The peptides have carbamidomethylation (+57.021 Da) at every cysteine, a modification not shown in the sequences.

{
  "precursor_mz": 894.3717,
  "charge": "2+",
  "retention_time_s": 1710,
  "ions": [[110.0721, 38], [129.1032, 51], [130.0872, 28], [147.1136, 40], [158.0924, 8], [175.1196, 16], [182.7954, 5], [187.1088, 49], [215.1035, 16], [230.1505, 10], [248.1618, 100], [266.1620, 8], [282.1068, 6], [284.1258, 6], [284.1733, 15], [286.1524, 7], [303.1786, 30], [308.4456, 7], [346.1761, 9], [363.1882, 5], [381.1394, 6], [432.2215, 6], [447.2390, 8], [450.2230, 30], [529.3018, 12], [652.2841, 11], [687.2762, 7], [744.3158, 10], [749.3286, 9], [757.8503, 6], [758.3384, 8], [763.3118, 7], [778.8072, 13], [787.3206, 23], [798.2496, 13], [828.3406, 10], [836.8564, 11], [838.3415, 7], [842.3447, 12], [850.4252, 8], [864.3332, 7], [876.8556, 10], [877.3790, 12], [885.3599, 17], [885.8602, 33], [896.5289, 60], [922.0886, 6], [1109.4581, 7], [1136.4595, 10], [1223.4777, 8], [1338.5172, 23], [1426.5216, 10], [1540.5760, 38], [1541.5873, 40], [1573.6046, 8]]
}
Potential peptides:
1) DVSNNNNNLESDSDTK + a sodium ion in place of a proton (+21.982 Da) (site open)	90%
From protein: Glycosylphosphatidylinositol anchor biosynthesis protein 11 (GPI11, Q5AFT2)
Location: 17-32
Neutral mass: 1786.729 Da
Identified fragments:
  248.1618 y2
  129.1032 y1-H2O
  187.1088 a2
  147.1136 y1
  1541.5873 b14 isotope
  1540.5760 b14
  885.8602 precursor-NH3++
  450.2230 y4
  130.0872 y1-NH3
  1338.5172 b12
  787.3206 y14++
  885.3599 precursor-H2O++
  215.1035 b2
  778.8072 y14-NH3++
  652.2841 y6
  836.8564 y15++
  230.1505 y2-H2O
  828.3406 y15-NH3++
  1136.4595 b10
  1223.4777 b11
  284.1258 b3-H2O
  363.1882 y3

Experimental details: The specimen is from Candida albicans. The sample: material: isolated mitochondria; extract: FASP trypsin digest. Digestion was done with trypsin. Fragmentation by HCD; spectra measured on LTQ Orbitrap Elite.